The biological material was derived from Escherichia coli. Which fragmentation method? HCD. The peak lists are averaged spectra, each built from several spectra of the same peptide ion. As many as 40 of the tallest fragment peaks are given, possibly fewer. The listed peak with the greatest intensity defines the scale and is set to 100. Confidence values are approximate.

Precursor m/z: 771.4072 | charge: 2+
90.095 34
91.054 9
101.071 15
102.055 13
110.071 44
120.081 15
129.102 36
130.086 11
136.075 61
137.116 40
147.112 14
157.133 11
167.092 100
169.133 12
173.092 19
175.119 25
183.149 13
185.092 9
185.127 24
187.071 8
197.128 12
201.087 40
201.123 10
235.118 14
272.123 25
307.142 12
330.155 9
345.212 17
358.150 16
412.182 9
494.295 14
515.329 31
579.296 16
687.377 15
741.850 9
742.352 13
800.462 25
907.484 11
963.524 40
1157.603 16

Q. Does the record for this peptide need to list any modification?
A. Yes, carbamidomethylation on H5.

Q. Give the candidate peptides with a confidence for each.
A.
  AEAIH[Carbamidomethyl]YIGDLVQR (0.99)

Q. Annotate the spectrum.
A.
  101.071 Imm-Q
  102.055 Imm-E
  110.071 Imm-H
  136.075 Imm-Y
  157.133 int. AI-CO
  173.092 a2
  175.119 y1
  185.127 int. AI
  201.087 b2
  272.123 b3
  330.155 int. H[Carbamidomethyl]Y-CO
  358.150 int. H[Carbamidomethyl]Y
  515.329 y4
  687.377 y6
  742.352 b6
  800.462 y7
  963.524 y8
  1157.603 y9

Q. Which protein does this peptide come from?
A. DNA-directed RNA polymerase subunit alpha (rpoA, P0A7Z4), residues 272 to 284.

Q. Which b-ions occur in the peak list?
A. b2, b3 and b6.

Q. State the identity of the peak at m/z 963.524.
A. m/z 963.524 represents y8, namely the last 8 residues (YIGDLVQR), charge 1+.